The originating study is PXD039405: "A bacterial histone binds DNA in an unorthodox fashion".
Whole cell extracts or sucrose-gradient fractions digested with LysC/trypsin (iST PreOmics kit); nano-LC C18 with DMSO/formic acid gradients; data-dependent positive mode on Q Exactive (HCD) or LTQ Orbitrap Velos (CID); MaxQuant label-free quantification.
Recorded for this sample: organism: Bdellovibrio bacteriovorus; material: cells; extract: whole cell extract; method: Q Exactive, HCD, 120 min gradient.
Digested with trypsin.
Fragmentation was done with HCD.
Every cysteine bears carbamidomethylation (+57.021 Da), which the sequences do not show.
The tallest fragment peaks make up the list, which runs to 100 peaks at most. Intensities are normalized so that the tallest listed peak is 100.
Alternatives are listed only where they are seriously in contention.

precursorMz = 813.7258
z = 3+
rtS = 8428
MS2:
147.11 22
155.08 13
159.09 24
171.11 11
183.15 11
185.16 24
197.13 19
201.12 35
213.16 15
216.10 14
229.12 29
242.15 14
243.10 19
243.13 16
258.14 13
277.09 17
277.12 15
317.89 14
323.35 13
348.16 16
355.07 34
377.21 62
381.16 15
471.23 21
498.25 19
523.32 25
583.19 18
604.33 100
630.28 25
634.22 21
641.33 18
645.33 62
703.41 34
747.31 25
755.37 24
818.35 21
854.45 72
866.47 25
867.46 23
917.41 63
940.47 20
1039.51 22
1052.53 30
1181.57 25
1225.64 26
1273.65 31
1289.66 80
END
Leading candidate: M(+15.99)EPMEIAVIDIEDAYVGAVTEK [likely] / MEPM(+15.99)EIAVIDIEDAYVGAVTEK [unlikely] / M(+15.99)EPMEIAVIDIEDSFVGAVTEK [unlikely]
Protein: Large ribosomal subunit assembly factor BipA (typA, Q6MRF0)
Protein positions: 399-420
Taxon: Bdellovibrio bacteriovorus
Neutral mass: 2438.156 Da
Peak annotations under the best match: 604.33 = y6, 917.41 = b8, 377.21 = y3, 703.41 = y7, 1052.53 = y10, 866.47 = y8, 1181.57 = y11, 747.31 = b6, 147.11 = y1, 818.35 = b7, 634.22 = b5, 471.23 = int PMEI, 641.33 = int PMEIAV, 277.09 = b2, 258.14 = y2-H2O